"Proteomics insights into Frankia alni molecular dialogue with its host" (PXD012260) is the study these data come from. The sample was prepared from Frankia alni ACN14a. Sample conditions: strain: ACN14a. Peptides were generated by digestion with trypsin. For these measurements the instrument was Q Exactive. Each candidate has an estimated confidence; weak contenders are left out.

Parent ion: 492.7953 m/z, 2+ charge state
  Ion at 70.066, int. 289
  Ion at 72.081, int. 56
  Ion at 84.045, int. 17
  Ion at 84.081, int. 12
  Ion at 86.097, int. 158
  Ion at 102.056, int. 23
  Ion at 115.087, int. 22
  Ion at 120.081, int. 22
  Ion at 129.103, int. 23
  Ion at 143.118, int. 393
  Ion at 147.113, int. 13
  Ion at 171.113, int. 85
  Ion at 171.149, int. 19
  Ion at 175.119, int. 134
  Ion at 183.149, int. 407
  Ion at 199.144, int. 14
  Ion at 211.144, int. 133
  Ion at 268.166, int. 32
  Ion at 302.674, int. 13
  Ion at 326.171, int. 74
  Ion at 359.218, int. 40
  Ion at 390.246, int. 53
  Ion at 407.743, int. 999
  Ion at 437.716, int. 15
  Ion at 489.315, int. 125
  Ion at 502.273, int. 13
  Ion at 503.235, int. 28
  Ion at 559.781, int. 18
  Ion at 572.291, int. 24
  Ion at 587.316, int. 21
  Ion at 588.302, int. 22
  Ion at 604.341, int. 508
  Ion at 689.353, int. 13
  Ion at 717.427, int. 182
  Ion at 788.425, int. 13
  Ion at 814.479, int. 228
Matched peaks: 175.119 (y1), 390.246 (y3), 489.315 (y4), 604.341 (y5), 302.674 (y5++), 717.427 (y6), 359.218 (y6++), 814.479 (y7), 407.743 (y7++), 171.113 (b2), 268.166 (b3), 587.316 (y5-NH3), 143.118 (a2), 183.149 (internal LP-CO), 211.144 (internal LP), 326.171 (internal PID), 70.066 (P immonium), 72.081 (V immonium), 84.081 (K-NH3 immonium), 86.097 (L/I immonium)
Match: GLPIDVSKR
Chance of being right: 99%
Calculated mass: 983.5764 Da
Error: -0.3 ppm
Explained intensity: 93%
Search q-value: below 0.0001
Order not fixed by the main ion series: G1-L2, S7-K8